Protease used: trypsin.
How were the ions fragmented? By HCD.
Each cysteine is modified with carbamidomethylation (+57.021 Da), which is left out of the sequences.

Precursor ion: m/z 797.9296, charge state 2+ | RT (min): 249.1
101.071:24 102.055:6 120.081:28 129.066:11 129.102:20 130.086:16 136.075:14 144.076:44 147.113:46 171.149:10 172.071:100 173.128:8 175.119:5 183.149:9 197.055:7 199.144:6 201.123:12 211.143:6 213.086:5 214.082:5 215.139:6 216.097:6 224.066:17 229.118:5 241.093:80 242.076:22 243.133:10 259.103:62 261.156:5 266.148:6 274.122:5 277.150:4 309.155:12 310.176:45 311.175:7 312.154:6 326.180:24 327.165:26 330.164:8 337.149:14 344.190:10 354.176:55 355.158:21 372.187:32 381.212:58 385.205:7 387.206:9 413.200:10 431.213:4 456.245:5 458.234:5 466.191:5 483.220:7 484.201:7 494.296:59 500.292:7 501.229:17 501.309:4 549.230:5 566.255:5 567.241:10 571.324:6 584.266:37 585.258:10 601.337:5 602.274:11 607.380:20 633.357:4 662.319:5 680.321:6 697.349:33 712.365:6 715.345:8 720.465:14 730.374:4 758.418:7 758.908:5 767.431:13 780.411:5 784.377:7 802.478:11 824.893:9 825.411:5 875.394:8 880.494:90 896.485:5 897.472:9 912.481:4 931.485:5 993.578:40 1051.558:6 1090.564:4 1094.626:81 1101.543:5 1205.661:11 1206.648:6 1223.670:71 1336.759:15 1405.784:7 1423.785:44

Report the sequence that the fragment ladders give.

For the precursor at m/z 797.9296 in charge state 2+, the neutral mass is 1593.845 Da.

y series, reading in from the C-terminus, initial value water plus a proton (19.018):
y1 147.113: +128.095 = K
y2 310.176: +163.063 = Y
y3 381.212: +71.036 = A
y4 494.296: +113.084 = L/I
y5 607.380: +113.084 = L/I
y6 720.465: +113.085 = L/I
y7 880.494: +160.029 = C(+57.02)
y8 993.578: +113.084 = L/I
y9 1094.626: +101.048 = T
y10 1223.670: +129.044 = E
y11 1336.759: +113.089 = L/I
y12 1423.785: +87.026 = S
From the end of the y ladder to the whole peptide (MH+): 171.07 = a gap consistent with G + N

We read the b series from the N-terminus, starting from a proton (1.007):
b(n) 172.071: +171.064 = a gap consistent with G + N
b(n) 259.103: +87.032 = S
b(n) 372.187: +113.084 = L/I
b(n) 501.229: +129.042 = E
b(n) 602.274: +101.045 = T
b(n) 875.394: +273.120 = a gap consistent with C(+57.02) + L/I, or S + W

These singly charged ions give only part of the sequence: [171.064 Da]SLETLCLLLAYK. I and L are not distinguished.

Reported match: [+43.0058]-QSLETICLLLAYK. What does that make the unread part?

- [+43.0058]-Q: calculated 171.064, observed 171.064
The whole peptide comes to 1593.844 Da, against 1593.845 measured.

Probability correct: 99%
Interpreted peaks: 101.071 imm(Q), 102.055 imm(E), 129.102 y1-H2O+, 130.086 y1-NH3+, 136.075 imm(Y), 144.076 a1+, 147.113 y1+, 172.071 b1+, 173.128 SL-CO internal, 201.123 SL internal, 215.139 TI internal, 241.093 b2-H2O+, 242.076 b2-NH3+, 243.133 LE internal, 259.103 b2+, 274.122 IC internal, 310.176 y2+, 312.154 SLE-H2O internal, 330.164 SLE internal, 344.190 a3+, 354.176 b3-H2O+, 355.158 b3-NH3+, 372.187 b3+, 381.212 y3+, 387.206 ICL internal, 431.213 SLET internal, 483.220 b4-H2O+, 484.201 b4-NH3+, 494.296 y4+, 500.292 ICLL internal, 501.229 b4+, 584.266 b5-H2O+, 602.274 b5+, 607.380 y5+, 697.349 b6-H2O+, 720.465 y6+, 875.394 b7+, 880.494 y7+, 993.578 y8+, 1094.626 y9+, 1205.661 y10-H2O+, 1206.648 y10-NH3+, 1223.670 y10+, 1336.759 y11+, 1405.784 y12-H2O+, 1423.785 y12+